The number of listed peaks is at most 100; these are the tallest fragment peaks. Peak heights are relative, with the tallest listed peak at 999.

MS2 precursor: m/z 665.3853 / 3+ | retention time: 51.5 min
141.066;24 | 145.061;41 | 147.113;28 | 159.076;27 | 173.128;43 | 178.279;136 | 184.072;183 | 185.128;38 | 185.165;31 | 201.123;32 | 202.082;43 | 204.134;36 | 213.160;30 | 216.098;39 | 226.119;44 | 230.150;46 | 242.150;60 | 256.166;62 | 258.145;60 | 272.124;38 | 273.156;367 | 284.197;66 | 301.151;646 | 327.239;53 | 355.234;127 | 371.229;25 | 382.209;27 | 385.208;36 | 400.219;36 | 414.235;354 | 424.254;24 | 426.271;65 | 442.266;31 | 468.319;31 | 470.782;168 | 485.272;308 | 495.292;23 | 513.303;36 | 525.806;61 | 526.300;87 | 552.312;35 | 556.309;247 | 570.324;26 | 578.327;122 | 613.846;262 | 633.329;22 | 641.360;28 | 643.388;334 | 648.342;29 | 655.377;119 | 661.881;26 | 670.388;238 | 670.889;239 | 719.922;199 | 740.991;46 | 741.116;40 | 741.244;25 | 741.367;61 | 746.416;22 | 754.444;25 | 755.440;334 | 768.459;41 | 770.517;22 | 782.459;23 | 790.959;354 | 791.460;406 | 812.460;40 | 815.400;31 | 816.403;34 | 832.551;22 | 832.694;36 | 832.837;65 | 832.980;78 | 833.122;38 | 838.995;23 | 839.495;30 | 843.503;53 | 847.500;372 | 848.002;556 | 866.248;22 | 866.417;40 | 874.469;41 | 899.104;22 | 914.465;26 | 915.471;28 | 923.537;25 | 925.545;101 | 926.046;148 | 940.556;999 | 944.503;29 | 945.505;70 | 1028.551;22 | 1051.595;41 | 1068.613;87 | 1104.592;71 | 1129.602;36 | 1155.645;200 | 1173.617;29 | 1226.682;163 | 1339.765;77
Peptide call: [Carbamyl]-TGVLAAVLASQPSIPRSVGK
Confidence in the match: very likely, 90%
Could also be: none found
Molecular formula: C87H152N26O27 | Precursor mass error: +1.0 ppm | Explained intensity: 83% | Backbone bonds with an ion: 15 of 19 | Protein match: RalBP1-associated Eps domain-containing protein 1 (REPS1, Q96D71) | Location: 724-743 | Species: Homo sapiens | Observed mass: 1993.134 Da | Residues whose order the peaks leave open: S13-I14, P15-V18
Peak identities:
y(1) +K: 147.113
y(2) +G: 204.134
y(6): 643.388
y(8) +SI: 843.503
y(9) +P: 940.556
y(9)++: 470.782
y(10) +Q: 1068.613
y(11) +S: 1155.645
y(11)++: 578.327
y(12) +A: 1226.682
y(12)++: 613.846
y(13) +L: 1339.765
y(13)++: 670.388
y(14)++ +V: 719.922
y(15)++ +A: 755.440
y(16)++ +A: 790.959
y(17)++ +L: 847.500
y(19)++ +GV: 925.545
b(1) +[Carbamyl]-T: 145.061
b(2) +G: 202.082
b(3) +V: 301.151
b(4) +L: 414.235
b(5) +A: 485.272
b(6) +A: 556.309
b(7) +V: 655.377
b(8) +L: 768.459
b(9) +A: 839.495
y(9)-NH3: 923.537
y(10)-NH3: 1051.595
y(10)-H2O++: 525.806
y(10)-NH3++: 526.300
y(13)-NH3++: 661.881
y(17)-NH3++: 838.995
b(2)-H2O: 184.072
a(3): 273.156
internal-AS-H2O: 141.066
internal-AS: 159.076
internal-SI-CO: 173.128
internal-LA: 185.128
internal-VL-CO: 185.165
internal-SI: 201.123
internal-VL: 213.160
internal-SQ: 216.098
internal-QP: 226.119
internal-AAV: 242.150
internal-LAA: 256.166
internal-VLA: 284.197
internal-VLAA: 355.234
internal-VLAS: 371.229
internal-LASQ: 400.219
y(13)++ isotope: 670.889
y(16)++ isotope: 791.460
y(17)++ isotope: 848.002
y(19)++ isotope: 926.046

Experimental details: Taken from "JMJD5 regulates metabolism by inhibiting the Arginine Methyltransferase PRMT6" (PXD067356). Species listed for the study: Homo sapiens and Mus musculus. Conditions of this sample: genotype: JMJD5 wild type. The digesting enzyme was trypsin. Fragment spectra were generated by HCD and measured on Orbitrap Fusion Lumos.